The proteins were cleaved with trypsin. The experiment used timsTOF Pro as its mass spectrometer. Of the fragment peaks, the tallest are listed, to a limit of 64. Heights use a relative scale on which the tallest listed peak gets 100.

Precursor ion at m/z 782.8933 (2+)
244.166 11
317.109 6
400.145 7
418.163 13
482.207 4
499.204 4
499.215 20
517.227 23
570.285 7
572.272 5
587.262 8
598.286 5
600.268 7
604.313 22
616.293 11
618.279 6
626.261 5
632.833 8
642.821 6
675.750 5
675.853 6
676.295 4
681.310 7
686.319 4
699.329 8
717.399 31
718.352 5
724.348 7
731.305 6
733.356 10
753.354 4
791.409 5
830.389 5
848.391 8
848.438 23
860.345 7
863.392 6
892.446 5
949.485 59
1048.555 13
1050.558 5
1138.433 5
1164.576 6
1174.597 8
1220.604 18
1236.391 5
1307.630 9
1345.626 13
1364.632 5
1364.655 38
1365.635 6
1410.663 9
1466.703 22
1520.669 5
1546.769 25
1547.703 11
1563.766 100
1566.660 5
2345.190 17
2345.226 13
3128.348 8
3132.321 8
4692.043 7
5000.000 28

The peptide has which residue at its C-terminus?
Lysine (K)

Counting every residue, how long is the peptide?
15 residues.

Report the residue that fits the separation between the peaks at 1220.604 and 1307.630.
Peak-to-peak difference 87.026; matches serine (S), residue mass 87.032.

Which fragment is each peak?
y2 +PK at 244.17 | y5 +C[Carbamidomethyl]SL at 604.31 | y6 +I at 717.40 | y7 +M at 848.44 | y8 +T at 949.49 | y9 +V at 1048.56 | y11 +GD at 1220.60 | y12 +S at 1307.63 | y13 +G at 1364.66 | y14^2+ +T at 733.36 | b6 at 517.23 | b7 +V at 616.29 | y14-18^2+ at 724.35 | b6-18 at 499.22 | b7-18 at 598.29 | b8-18 at 699.33 | int(GSGD) at 317.11

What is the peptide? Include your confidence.
  VTGSGDVTMIC[Carbamidomethyl]SLPK, 99%

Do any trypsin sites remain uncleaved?
Zero.